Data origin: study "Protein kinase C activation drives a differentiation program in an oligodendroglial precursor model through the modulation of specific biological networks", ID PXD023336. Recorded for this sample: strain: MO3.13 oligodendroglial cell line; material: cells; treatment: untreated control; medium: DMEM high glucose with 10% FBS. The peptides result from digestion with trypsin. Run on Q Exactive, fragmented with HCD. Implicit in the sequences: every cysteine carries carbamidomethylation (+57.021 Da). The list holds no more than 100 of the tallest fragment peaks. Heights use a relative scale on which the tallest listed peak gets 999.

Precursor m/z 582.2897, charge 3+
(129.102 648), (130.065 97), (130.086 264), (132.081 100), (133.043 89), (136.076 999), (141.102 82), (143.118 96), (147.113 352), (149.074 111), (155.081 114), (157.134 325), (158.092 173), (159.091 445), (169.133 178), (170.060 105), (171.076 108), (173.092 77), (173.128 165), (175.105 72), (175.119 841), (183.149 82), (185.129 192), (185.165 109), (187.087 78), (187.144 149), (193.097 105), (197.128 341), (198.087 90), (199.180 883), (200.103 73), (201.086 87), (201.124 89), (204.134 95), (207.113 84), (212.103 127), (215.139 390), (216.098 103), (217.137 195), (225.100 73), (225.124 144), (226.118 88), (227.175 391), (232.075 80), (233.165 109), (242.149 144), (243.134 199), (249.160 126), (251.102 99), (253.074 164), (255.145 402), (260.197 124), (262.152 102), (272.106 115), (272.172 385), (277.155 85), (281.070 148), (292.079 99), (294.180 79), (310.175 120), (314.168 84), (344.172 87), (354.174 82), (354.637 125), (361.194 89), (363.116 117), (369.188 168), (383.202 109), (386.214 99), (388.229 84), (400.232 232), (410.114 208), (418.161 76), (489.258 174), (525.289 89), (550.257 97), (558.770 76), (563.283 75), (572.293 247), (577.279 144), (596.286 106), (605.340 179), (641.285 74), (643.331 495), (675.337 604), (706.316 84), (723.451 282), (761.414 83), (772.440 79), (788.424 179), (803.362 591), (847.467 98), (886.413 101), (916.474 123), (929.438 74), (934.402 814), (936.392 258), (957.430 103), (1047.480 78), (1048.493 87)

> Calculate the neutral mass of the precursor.
1743.847 Da = 3 × (m/z − 1.00728).

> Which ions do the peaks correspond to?
175.119	y(1) +R
361.194	y(2) +W
489.258	y(3) +Q
675.337	y(4) +W
788.424	y(5) +I
916.474	y(7) +GA
886.413	b(9)
957.430	b(10) +A
158.092	y(1)-17
344.172	y(2)-17
354.174	b(4)-17
596.286	b(6)-17
272.172	a(3)
929.438	a(10)
159.091	Imm-W

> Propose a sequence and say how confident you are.
KGNAQNTDGAIWQWR (99%)
Probably mixed in: IIMCAWNPR (2+), giving b(2) 227.175, y(3) 386.214, y(4) 572.293, y(5) 643.331, y(6) 803.362, y(7) 934.402, y(8) 1047.480